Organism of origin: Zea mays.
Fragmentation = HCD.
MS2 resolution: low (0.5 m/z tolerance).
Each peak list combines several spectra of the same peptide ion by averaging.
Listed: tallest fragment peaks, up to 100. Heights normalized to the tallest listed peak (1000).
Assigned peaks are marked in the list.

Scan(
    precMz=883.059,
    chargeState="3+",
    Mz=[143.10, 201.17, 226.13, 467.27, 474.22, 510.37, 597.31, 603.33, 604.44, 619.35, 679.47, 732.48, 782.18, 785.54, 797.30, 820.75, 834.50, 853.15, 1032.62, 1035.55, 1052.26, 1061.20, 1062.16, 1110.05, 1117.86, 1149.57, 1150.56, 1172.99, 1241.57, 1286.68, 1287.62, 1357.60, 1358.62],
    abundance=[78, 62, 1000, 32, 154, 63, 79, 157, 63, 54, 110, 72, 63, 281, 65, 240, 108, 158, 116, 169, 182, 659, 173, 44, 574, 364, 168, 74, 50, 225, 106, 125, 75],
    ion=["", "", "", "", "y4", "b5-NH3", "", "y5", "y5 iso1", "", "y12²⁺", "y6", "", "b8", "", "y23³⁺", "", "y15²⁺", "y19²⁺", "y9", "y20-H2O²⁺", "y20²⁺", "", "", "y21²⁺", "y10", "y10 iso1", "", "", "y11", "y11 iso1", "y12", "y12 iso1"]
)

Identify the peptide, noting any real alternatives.
STPQIGNSSAFAEAHNDSTEEANNR
How sure: 99%

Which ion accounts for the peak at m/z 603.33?
What appears at m/z 603.33 is y5, namely the last 5 residues (EANNR), charge 1+.

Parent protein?
Histone-lysine N-methyltransferase EZ1 (EZ1, Q8S4P6), residues 515 to 539.

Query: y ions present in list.
y4, y5, y6, y9, y10, y11, y12, y15, y19, y20, y21 and y23.

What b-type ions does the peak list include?
b8.